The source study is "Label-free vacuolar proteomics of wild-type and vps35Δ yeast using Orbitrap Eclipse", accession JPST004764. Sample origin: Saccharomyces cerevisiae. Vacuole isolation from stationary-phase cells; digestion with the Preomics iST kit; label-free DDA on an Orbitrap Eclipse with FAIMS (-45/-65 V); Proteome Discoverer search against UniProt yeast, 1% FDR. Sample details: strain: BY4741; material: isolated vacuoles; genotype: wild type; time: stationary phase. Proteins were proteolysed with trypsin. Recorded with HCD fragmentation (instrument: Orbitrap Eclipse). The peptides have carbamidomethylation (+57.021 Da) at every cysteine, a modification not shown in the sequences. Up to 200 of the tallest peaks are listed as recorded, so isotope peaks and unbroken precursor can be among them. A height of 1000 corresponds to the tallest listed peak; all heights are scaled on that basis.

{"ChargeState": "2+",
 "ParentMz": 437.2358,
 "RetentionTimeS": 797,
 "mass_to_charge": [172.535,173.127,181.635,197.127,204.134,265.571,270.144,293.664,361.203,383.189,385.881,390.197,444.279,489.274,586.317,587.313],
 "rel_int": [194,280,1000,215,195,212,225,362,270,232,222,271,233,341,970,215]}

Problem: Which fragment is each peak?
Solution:
204.134,y2
390.197,y4
489.274,y5
586.317,y6
293.664,y6++
270.144,b3-H2O
197.127,internal-PV

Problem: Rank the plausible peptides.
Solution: SSLPVADGK
Probability correct: 0.99

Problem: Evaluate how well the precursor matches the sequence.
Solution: The error is -3.8 ppm, given a calculated m/z of 437.2374.

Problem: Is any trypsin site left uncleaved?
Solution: No missed cleavages.

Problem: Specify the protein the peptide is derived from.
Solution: Bypass of stop codon protein 2 (BSC2, Q05611), residues 114 to 122.